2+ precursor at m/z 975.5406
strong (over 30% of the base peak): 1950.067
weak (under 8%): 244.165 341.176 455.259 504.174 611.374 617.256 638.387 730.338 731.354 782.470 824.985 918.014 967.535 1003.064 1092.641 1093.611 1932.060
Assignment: DWSDLIKPGVAVITPNPK (prob. 0.90)
Calculated mass: 1949.0622 Da; Mass error: +2.3 ppm; Explained intensity: 90%; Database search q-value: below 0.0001; Source protein: ABC-type sulfate transport system, periplasmic component (CCNA_00288, A0A0H3C475); Location: 150-167; Precursor neutral mass: 1949.067 Da; Stretches of unproven order: S3-D4, P8-T14, P15-N16, P17-K18
Assigned peaks:
244.17: y2+
341.18: y3-NH3+
455.26: y4+
504.17: b4+
617.26: b5+
730.34: b6+
824.99: y16++
918.01: y17++
1092.64: y11+
1950.07: p+

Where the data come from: Organism(s): Caulobacter vibrioides NA1000. Sample details: strain: NA1000; material: whole cells. Proteolysis: trypsin. Instrument of acquisition: timsTOF Pro.